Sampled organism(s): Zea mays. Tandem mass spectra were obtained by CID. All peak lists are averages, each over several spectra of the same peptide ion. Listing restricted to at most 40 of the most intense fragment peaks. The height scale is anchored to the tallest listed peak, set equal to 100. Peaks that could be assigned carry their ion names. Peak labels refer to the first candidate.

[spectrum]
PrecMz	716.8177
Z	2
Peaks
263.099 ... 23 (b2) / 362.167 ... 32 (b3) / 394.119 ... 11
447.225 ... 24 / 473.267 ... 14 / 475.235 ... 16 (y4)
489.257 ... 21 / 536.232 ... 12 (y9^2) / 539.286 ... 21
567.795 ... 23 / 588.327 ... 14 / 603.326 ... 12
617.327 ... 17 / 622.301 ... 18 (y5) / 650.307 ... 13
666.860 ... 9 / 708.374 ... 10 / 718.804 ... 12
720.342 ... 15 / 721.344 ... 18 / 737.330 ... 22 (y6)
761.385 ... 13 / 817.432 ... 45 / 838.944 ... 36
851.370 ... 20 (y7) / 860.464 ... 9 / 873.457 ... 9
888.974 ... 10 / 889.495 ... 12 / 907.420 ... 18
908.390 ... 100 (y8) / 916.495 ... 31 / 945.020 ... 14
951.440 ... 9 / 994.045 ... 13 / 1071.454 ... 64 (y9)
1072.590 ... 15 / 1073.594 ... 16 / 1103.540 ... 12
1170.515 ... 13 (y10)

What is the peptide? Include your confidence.
FDVYGNDFGWGR
Reliability: 99%